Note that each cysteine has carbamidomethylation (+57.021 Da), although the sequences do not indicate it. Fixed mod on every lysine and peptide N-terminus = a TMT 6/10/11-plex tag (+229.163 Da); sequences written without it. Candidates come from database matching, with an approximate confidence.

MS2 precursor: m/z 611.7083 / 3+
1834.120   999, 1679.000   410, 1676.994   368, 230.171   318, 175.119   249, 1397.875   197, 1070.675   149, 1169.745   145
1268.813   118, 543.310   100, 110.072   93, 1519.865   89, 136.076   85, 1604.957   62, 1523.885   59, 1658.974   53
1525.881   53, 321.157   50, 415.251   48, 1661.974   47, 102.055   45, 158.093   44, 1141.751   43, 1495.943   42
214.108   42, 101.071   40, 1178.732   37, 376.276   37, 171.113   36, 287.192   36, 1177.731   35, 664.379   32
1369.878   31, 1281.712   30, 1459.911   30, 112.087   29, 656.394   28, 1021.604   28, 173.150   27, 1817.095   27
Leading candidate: GQQIGKVVQVYR (very strong, 99%)
Calculated mass: 1832.1038 Da
Mass error: -0.4 ppm
Backbone bonds with an ion: 9 of 11
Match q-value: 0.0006
Measured neutral mass: 1832.103 Da
Residues the ladder does not order: G5-K6, Q9-V10
Ions assigned: y1 at 175.119, y5 at 664.379, y8 at 1177.731, b1 at 287.192, b2 at 415.251, b3 at 543.310, b4 at 656.394, b6 at 1070.675, b7 at 1169.745, b8 at 1268.813, b10 at 1495.943, y1-NH3 at 158.093, y2-NH3 at 321.157, a7 at 1141.751, Q immonium at 101.071, R-NH3 immonium at 112.087, Y immonium at 136.076, cleaved tag at 230.171, y8 isotope at 1178.732

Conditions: The sample was taken from Homo sapiens. Sample conditions: strain: iPSC line with NKX2-1 GFP and SFTPC tdTomato reporters; material: iPSC-derived alveolar epithelial type 2 cells; genotype: doxycycline-inducible KRAS G12D in AAVS1; extract: whole proteome; tmt mix: doxycycline vs vehicle. The protease here was trypsin. The measurements were made on Q Exactive HF-X. Fragments with a clear isotope pattern were recalculated as singly charged ions.